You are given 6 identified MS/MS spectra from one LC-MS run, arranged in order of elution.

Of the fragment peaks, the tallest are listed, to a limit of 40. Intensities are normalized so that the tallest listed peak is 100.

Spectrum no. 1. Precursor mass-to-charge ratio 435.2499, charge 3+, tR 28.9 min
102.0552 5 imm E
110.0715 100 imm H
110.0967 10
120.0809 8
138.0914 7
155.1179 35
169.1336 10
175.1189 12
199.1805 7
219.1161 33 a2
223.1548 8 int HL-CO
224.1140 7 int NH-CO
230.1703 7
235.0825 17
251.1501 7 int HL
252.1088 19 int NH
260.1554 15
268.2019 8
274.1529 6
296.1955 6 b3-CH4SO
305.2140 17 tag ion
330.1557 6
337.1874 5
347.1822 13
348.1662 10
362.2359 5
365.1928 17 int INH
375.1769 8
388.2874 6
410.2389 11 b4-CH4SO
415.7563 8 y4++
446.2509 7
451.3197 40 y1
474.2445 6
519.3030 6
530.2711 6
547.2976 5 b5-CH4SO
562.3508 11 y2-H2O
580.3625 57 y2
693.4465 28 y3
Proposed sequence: M[Oxidation]VINHLEK[TMTpro] (0.99)
Mass error: -0.9 ppm
Bonds covered: 4 of 7
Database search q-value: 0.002

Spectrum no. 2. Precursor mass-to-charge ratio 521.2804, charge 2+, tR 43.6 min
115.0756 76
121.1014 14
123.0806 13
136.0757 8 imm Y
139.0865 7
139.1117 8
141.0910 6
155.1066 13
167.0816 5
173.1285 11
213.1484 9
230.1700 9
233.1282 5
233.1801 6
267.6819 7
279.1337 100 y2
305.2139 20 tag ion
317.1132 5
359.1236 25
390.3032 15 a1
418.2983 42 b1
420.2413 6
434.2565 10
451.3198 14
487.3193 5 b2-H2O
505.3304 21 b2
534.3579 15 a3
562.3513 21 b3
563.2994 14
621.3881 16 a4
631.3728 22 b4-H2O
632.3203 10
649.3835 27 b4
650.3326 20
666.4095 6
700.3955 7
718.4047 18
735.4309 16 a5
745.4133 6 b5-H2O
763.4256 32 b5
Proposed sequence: [TMTpro]-LSGSNPY (0.95)
Mass error: -0.1 ppm
Bonds covered: 5 of 6
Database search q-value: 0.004
Termini: one end was not made by the enzyme

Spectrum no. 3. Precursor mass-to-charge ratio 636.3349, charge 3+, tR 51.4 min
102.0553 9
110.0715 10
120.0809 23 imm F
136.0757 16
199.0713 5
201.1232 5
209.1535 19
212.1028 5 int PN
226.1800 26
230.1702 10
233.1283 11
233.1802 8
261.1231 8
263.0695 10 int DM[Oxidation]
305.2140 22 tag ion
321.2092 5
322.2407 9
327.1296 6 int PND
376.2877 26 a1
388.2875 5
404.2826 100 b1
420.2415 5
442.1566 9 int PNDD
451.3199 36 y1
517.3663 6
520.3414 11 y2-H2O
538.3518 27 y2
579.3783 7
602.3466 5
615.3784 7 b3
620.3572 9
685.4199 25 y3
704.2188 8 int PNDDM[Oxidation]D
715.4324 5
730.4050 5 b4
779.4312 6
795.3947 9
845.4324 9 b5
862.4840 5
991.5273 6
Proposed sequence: [TMTpro]-VPNDDM[Oxidation]DIFSK[TMTpro] selected as M+2 (0.99)
Bonds covered: 7 of 10
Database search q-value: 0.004

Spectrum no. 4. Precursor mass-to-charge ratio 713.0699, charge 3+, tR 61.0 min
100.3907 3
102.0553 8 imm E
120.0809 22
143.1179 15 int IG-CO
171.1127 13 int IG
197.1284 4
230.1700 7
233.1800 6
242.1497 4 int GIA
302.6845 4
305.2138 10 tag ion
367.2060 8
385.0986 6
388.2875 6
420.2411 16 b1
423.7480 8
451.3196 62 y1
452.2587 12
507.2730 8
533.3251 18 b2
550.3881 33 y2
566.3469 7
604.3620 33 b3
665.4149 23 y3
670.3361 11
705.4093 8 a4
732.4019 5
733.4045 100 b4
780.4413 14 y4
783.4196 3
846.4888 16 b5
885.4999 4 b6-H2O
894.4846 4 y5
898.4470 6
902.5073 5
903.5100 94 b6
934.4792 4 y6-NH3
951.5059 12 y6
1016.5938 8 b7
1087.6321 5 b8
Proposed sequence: [TMTpro]-DLAEIGIAVGNN[Deamidated]DVK[TMTpro] (0.98)
Mass error: -2.1 ppm
Bonds covered: 14 of 14
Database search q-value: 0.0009

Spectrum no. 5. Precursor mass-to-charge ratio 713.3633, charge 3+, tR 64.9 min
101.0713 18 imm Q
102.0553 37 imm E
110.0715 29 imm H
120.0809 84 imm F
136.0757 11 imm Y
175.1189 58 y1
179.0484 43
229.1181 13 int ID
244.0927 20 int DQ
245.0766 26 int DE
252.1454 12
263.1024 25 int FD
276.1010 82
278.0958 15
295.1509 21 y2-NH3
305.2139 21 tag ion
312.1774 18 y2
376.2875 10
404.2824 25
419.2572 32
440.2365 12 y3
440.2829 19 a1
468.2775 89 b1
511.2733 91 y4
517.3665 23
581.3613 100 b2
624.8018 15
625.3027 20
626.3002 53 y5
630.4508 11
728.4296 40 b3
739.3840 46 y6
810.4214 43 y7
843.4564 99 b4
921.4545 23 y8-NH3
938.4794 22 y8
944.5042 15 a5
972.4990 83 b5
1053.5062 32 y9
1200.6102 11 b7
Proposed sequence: [TMTpro]-YLFDEIDQALDAQHR (0.99)
Mass error: -3.9 ppm
Bonds covered: 14 of 14
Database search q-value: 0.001
Termini: one end was not made by the enzyme

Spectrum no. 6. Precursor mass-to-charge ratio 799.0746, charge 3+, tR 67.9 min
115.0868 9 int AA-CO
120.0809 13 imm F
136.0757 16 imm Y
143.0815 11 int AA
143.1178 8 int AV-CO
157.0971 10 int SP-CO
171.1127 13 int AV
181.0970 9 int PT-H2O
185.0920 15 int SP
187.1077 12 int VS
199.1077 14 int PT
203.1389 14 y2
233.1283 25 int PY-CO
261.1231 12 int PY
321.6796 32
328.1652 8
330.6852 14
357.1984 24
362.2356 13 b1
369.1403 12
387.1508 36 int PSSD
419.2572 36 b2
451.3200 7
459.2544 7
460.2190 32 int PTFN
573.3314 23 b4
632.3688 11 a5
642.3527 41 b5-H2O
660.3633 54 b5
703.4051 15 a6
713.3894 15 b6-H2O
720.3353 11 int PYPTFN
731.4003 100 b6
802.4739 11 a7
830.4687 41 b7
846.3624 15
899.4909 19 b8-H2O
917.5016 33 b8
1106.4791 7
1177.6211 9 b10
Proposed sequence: [TMTpro]-GGPGSAVSPYPTFNPSSDVAAL (0.90)
Mass error: -0.3 ppm
Bonds covered: 9 of 21
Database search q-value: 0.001
Termini: one end was not made by the enzyme

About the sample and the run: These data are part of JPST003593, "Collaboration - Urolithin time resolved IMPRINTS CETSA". This one is from Homo sapiens. Recorded for this sample: strain: HEK293; material: cells; fraction: 8. The sample was digested using trypsin. Peptides were fragmented with HCD and the spectra were recorded on Q Exactive.